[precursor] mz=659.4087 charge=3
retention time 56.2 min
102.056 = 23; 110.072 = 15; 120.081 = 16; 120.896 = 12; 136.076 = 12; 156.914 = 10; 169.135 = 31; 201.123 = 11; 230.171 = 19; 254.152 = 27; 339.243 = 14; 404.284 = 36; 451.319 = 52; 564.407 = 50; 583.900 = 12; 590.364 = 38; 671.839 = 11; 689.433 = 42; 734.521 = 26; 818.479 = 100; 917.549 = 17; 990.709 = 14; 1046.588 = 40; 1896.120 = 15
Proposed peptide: [TMTpro]-VWVEVEPVGLLK[TMTpro] (99%)
Modifications: a TMTpro tag on the N-terminus and a TMTpro tag on K12
Chemical formula: C82[13C]14H156N16[15N]4O23
Intensity explained: 70%
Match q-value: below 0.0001
Precursor neutral mass: 1975.204 Da
Residues the ladder does not order: P7-V8, G9-L10
Peak identities:
mz,ion
102.056,imm(E)
254.152,int. PVG
404.284,b1
451.319,y1
564.407,y2
590.364,b2
689.433,b3
734.521,y4
818.479,b4
917.549,b5
1046.588,b6

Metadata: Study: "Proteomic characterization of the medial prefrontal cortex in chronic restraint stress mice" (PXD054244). The sample originates from Mus musculus. The sample: material: medial prefrontal cortex. The peptides result from digestion with trypsin. The data come from Orbitrap Fusion Lumos.